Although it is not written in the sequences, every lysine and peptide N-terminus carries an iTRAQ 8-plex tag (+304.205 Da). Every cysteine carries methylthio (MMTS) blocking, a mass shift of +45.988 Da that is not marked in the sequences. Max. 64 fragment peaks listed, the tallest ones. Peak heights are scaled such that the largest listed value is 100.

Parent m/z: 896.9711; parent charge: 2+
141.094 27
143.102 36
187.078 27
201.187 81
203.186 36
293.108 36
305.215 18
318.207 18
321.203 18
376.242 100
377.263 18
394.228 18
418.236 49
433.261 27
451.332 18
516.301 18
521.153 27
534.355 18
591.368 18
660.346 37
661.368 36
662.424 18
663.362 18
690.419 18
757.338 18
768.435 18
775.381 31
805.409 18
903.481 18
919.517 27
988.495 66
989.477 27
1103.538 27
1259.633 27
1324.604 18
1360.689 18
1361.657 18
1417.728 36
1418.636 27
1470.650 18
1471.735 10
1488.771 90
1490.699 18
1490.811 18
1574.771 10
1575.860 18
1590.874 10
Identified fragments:
mz,ion
418.236,y4
775.381,y7 +DLE
988.495,y9 +NV
1103.538,y10 +D
1259.633,y12 +GV
1360.689,y13 +T
376.242,b1 +A
690.419,b5
516.301,b3-H2O
Sequences that fit:
#1 AGTGVDNVDLEAATR	0.99
Mods: only the fixed ones; Share of listed intensity explained: 27%; Protein: D-3-phosphoglycerate dehydrogenase (PHGDH, O43175); Taxon: Homo sapiens; Neutral mass: 1791.928 Da

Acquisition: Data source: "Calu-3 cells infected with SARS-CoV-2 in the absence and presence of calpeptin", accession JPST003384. Organism: Homo sapiens. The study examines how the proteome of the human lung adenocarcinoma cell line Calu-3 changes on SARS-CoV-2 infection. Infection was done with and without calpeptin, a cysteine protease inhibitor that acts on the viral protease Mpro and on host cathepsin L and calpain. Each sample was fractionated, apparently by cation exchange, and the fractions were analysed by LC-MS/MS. The sample: strain: Calu-3; material: cells. The sample was digested using trypsin. Instrument of acquisition: TripleTOF 5600.